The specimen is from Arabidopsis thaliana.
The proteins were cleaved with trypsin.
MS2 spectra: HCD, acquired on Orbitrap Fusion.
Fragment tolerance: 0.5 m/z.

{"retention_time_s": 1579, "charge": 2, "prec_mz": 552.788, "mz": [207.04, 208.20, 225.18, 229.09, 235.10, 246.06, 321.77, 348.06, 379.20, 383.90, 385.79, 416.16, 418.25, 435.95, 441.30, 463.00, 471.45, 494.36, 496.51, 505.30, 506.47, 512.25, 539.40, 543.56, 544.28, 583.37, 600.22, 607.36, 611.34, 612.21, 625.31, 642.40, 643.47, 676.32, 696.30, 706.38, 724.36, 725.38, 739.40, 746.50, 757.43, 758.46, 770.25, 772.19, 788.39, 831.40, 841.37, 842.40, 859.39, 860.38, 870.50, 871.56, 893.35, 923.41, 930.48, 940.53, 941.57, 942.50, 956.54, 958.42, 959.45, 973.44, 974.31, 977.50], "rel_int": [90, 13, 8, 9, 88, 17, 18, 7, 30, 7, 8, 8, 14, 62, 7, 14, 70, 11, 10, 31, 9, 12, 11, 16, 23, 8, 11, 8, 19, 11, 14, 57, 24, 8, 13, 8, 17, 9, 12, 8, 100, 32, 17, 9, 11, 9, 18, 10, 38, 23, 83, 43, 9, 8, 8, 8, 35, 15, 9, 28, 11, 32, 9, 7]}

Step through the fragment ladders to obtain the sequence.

Given a precursor m/z of 552.788 and a charge of 2+, the neutral mass equals 1103.561 Da.

y series read C-terminus first; origin at water plus a proton (19.018):
y2 246.06: +227.04 = possibly A + R, or K/Q + V, or L/I + N (order not shown)
y4 418.25: +172.19 = possibly A + T, or D + G (order not shown)
y5 505.30: +87.05 = S
y6 642.40: +137.10 = H
y7 757.43: +115.03 = D
y8 870.50: +113.07 = L/I
y9 941.57: +71.07 = A
How far from the last y ion to MH+? 163.00 = Y

b series, reading in from the N-terminus, initial value a proton (1.007):
b ion 235.10: +234.09 = a gap, not read here
b ion 348.06: +112.96 = L/I
b ion 600.22: +252.16 = possibly D + H (order not shown)
b ion 788.39: +188.17 = possibly G + M, or S + T (order not shown)
b ion 859.39: +71.00 = A
b ion 958.42: +99.03 = V
MH+ less water exceeds the last b ion by 128.14, corresponding to K/Q

b 788.39 plus y 418.25 differs from the neutral mass plus two protons by 101.06 = T

The matched sequence, YAIDHSTAVK, has a theoretical mass of 1103.561 Da. These steps cannot tell L from I or K from Q.

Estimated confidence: 99%
Marked peaks:
* 246.06 = y2
* 418.25 = y4
* 505.30 = y5
* 642.40 = y6
* 321.77 = y6^2+
* 757.43 = y7
* 379.20 = y7^2+
* 870.50 = y8
* 435.95 = y8^2+
* 941.57 = y9
* 471.45 = y9^2+
* 235.10 = b2
* 348.06 = b3
* 600.22 = b5
* 788.39 = b7
* 859.39 = b8
* 958.42 = b9
* 625.31 = y6-17
* 739.40 = y7-18
* 770.25 = b7-18
* 841.37 = b8-18
* 940.53 = b9-18
* 207.04 = a2
* 831.40 = a8
* 930.48 = a9
* 506.47 = y5 13C
* 643.47 = y6 13C
* 758.46 = y7 13C
* 842.40 = b8-18 13C
* 860.38 = b8 13C
* 871.56 = y8 13C
* 942.50 = y9 13C
* 959.45 = b9 13C